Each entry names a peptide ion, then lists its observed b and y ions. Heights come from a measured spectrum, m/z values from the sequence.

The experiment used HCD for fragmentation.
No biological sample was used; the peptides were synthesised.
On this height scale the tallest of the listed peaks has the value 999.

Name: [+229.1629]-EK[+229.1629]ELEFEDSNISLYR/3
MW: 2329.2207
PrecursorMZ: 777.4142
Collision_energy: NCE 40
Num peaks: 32
175.12 949 y1
338.18 200 y2
358.74 160 b2++
359.21 300 b1
423.26 999 b3++
451.27 130 y3
479.80 390 b4++
538.30 320 y4
544.32 929 b5++
617.86 300 b6++
651.38 150 y5
682.38 260 b7++
716.47 40 b2
739.89 729 b8++
765.43 120 y6
783.41 280 b9++
840.43 390 b10++
845.51 100 b3
852.46 839 y7
896.97 40 b11++
940.49 20 b12++
958.60 50 b4
967.48 260 y8
986.51 50 y14++
1078.56 140 b14++
1096.53 160 y9
1234.71 20 b6
1243.60 220 y10
1372.64 110 y11
1478.78 30 b8
1485.72 70 y12
1614.76 40 y13

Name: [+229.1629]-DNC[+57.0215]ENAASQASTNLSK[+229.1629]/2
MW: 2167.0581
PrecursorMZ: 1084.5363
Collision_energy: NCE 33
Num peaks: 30
345.20 729 b1
376.28 859 y1
459.24 310 b2
463.31 999 y2
576.39 420 y3
619.27 300 b3
690.43 390 y4
748.31 460 b4
791.48 320 y5
862.36 679 b5
878.51 549 y6
933.39 689 b6
949.55 470 y7
1004.43 649 b7
1077.61 190 y8
1091.46 290 b8
1164.64 460 y9
1219.52 280 b9
1235.68 290 y10
1290.56 240 b10
1306.72 160 y11
1377.59 100 b11
1420.76 120 y12
1478.64 40 b12
1549.80 50 y13
1592.68 90 b13
1705.76 60 b14
1709.83 30 y14
1792.80 30 b15
1823.88 40 y15

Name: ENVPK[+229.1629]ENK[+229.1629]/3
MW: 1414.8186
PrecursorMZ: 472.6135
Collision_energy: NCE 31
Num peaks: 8
244.09 190 b2
343.16 20 b3
376.28 70 y1
488.81 70 y4++
490.32 60 y2
537.34 999 y5++
586.87 70 y6++
619.36 50 y3

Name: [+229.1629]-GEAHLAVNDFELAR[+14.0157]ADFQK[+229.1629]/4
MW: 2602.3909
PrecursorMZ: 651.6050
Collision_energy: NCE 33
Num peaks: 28
312.67 999 b4++
369.21 549 b5++
376.28 40 y1
404.73 739 b6++
416.23 60 b2
454.26 140 b7++
487.27 220 b3
504.33 20 y2
511.29 60 b8++
539.81 20 y7++
568.80 110 b9++
596.36 90 y8++
624.33 310 b4
642.33 10 b10++
651.40 70 y3
660.88 80 y9++
706.85 20 b11++
734.41 150 y10++
737.41 30 b5
766.43 10 y4
791.92 120 y11++
808.45 20 b6
837.47 20 y5
848.95 280 y12++
898.48 190 y13++
907.52 10 b7
934.00 180 y14++
990.54 30 y15++

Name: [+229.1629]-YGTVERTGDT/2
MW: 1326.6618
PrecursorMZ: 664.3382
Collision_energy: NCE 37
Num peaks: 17
120.07 20 y1
235.09 40 y2
292.11 10 y3
393.23 130 b1
450.26 50 b2
468.26 150 b6++
518.78 30 b7++
547.30 30 b8++
549.26 90 y5
551.30 130 b3
604.81 999 b9++
650.37 210 b4
678.31 20 y6
777.37 30 y7
779.41 170 b5
878.42 20 y8
935.44 140 y9

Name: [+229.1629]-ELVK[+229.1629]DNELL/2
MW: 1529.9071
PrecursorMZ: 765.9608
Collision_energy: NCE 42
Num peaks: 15
132.10 20 y1
245.19 30 y2
359.21 999 b1
464.82 130 b4++
472.30 779 b2
522.33 819 b5++
571.37 529 b3
579.35 410 b6++
643.87 549 b7++
700.41 80 b8++
960.56 120 y6
1043.65 20 b5
1059.62 80 y7
1157.69 10 b6
1172.71 70 y8

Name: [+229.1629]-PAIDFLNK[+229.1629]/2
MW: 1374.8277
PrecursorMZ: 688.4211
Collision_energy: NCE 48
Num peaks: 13
327.22 90 b1
376.28 420 y1
398.26 999 b2
490.32 300 y2
511.34 180 b3
603.40 120 y3
626.37 849 b4
750.47 140 y4
773.44 150 b5
865.50 60 y5
886.52 40 b6
978.58 20 y6
1000.57 10 b7

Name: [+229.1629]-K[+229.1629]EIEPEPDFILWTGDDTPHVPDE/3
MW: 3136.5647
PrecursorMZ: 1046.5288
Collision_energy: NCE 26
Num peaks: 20
360.14 168 y3
459.21 53 y4
479.80 273 b4++
592.85 347 b6++
641.38 74 b7++
693.32 116 y6
698.89 337 b8++
772.42 389 b9++
794.37 74 y7
828.97 862 b10++
885.51 999 b11++
958.60 116 b4
978.55 147 b12++
1029.07 147 b13++
1081.44 147 y10
1172.61 74 b16++
1182.49 231 y11
1223.13 105 b17++
1368.57 221 y12
1481.65 137 y13

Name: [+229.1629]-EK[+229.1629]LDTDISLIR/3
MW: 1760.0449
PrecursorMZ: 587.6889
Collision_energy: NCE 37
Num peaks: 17
175.12 714 y1
288.20 48 y2
359.21 16 b1
401.29 32 y3
415.28 48 b3++
472.79 349 b4++
488.32 79 y4
523.32 48 b5++
580.83 999 b6++
601.40 587 y5
637.37 206 b7++
680.89 682 b8++
716.43 63 y6
737.43 222 b9++
793.97 285 b10++
817.48 317 y7
932.50 95 y8

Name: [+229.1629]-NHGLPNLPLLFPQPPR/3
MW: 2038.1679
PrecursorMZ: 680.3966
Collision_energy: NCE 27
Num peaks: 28
269.65 50 b3++
297.67 90 y5++
326.19 150 b4++
344.21 10 b1
369.22 110 y3
371.21 40 y6++
374.72 30 b5++
431.74 979 b6++
481.27 40 b2
488.28 999 b7++
497.28 20 y4
532.82 380 y9++
536.81 190 b8++
538.29 60 b3
589.36 40 y10++
593.35 430 b9++
594.34 639 y5
649.89 210 b10++
651.38 549 b4
694.91 80 y12++
723.43 40 b11++
741.40 330 y6
854.49 200 y7
862.47 70 b6
967.57 70 y8
975.56 210 b7
1064.63 460 y9
1177.71 10 y10

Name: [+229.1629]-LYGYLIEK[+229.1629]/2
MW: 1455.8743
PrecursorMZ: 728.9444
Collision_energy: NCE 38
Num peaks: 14
343.25 999 b1
376.28 629 y1
505.32 410 y2
506.32 340 b2
563.34 210 b3
618.40 260 y3
726.40 280 b4
731.49 180 y4
839.49 230 b5
894.55 60 y5
951.57 170 y6
952.57 170 b6
1081.61 80 b7
1114.63 210 y7

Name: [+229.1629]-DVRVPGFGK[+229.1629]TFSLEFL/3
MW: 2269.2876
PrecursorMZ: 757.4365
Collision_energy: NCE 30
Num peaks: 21
132.10 192 y1
279.17 653 y2
300.69 346 b3++
345.20 999 b1
350.22 154 b4++
408.21 38 y3
427.26 77 b6++
444.27 38 b2
699.44 192 b4
707.93 115 b9++
786.44 38 y12++
831.99 77 b11++
853.51 38 b6
875.51 192 b12++
914.02 38 y14++
932.05 192 b13++
963.56 768 y15++
996.57 653 b14++
1057.60 807 b8
1070.10 38 b15++
1571.87 38 y12

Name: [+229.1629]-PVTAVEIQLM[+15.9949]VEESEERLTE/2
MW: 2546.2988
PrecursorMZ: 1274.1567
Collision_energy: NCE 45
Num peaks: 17
249.11 50 y2
327.22 120 b1
426.29 729 b2
518.29 310 y4
527.34 889 b3
598.38 959 b4
647.34 300 y5
697.44 549 b5
776.38 80 y6
826.49 999 b6
863.41 270 y7
939.57 230 b7
992.45 150 y8
1067.63 190 b8
1121.50 40 y9
1180.71 50 b9
1220.56 60 y10